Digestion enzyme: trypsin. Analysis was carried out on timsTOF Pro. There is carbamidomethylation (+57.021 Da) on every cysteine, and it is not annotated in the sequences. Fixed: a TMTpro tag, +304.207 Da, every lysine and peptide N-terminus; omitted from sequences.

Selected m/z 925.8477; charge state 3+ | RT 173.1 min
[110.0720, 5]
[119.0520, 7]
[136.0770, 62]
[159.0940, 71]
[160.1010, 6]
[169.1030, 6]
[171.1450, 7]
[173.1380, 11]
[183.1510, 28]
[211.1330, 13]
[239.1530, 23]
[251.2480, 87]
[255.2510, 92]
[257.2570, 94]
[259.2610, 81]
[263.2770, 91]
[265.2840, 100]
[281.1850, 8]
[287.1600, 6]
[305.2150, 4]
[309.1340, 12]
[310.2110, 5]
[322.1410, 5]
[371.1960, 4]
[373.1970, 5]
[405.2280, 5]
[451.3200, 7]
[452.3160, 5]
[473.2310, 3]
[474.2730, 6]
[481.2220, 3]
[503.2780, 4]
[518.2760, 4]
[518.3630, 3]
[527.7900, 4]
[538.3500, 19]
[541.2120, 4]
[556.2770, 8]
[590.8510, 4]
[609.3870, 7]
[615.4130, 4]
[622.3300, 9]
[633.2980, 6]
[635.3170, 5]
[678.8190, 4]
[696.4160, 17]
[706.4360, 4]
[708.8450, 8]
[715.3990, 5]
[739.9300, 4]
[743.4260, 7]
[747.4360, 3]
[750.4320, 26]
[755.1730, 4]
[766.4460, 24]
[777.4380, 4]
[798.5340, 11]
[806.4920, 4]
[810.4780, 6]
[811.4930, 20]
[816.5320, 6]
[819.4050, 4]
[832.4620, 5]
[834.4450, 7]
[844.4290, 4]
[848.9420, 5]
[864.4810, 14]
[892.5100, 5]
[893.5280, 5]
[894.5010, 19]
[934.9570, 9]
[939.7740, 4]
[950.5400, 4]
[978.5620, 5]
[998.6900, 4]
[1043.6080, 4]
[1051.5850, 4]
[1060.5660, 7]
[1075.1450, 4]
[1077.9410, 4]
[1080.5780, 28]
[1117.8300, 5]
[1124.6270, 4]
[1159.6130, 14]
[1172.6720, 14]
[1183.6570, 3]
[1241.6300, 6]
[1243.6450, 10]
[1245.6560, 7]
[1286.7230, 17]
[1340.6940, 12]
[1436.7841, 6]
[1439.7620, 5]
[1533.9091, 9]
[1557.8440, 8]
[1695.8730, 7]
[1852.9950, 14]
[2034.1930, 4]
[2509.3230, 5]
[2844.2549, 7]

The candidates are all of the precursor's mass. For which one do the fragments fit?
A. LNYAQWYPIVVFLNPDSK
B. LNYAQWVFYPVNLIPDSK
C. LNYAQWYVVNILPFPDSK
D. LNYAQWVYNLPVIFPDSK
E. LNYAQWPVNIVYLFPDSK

Option A, LNYAQWYPIVVFLNPDSK. Matched b and y ions per candidate: 10 for A, 6 for B, 7 for C, 6 for D and 6 for E.

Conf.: secure, 99%
Assigned peaks: 451.3200 is y1, 538.3500 is y2, 750.4320 is y4, 864.4810 is y5, 1124.6270 is y7, 766.4460 is b4, 894.5010 is b5, 1080.5780 is b6, 1243.6450 is b7, 1340.6940 is b8, 310.2110 is int(PIV), 474.2730 is int(VFLN), 136.0770 is Imm-Y, 159.0940 is Imm-W, 305.2150 is intact tag